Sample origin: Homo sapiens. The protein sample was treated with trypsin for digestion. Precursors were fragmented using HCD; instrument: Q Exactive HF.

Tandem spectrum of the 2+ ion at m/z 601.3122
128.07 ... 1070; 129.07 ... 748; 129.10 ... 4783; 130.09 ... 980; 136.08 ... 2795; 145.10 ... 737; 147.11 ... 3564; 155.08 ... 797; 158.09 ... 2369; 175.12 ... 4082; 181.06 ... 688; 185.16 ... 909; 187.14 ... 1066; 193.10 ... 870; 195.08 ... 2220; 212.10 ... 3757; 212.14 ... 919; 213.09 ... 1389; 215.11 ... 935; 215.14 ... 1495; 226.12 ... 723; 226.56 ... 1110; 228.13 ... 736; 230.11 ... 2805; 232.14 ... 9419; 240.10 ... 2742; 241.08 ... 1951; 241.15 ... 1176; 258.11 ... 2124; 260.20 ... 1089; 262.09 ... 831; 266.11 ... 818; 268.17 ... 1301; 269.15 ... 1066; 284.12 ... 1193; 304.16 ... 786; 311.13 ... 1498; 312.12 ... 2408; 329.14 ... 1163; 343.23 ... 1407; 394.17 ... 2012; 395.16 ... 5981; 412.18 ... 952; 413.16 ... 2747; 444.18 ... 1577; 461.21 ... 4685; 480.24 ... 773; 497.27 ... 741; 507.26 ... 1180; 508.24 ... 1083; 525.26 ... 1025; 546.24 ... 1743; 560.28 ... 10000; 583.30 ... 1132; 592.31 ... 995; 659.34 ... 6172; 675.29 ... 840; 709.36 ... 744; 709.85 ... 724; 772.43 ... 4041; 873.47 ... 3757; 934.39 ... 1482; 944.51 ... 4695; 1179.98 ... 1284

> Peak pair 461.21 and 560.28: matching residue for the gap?
Gap of 99.07 observed, consistent with residue mass 99.07 for valine (V).

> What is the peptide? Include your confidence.
* QEATLVVGGDGR (99%)

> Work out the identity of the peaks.
175.12: y1
232.14: y2
461.21: y5
560.28: y6
659.34: y7
772.43: y8
873.47: y9
944.51: y10
258.11: b2
329.14: b3
158.09: y1-17
215.11: y2-17
444.18: y5-17
240.10: b2-18
241.08: b2-17
311.13: b3-18
312.12: b3-17
412.18: b4-18
413.16: b4-17
525.26: b5-18
230.11: a2
592.31: precursor-18(2+)
187.14: int TL-28
215.14: int TL

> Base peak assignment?
The peak at m/z 560.28 comes from y6, that is, the last 6 residues (VGGDGR), charge 1+.

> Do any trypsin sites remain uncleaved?
The peptide contains none.

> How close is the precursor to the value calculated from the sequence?
Theoretical m/z = 601.3122, thus error = 0.0 ppm.

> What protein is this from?
Phosphoglucomutase-1 (PGM1, P36871), residues 53 to 64.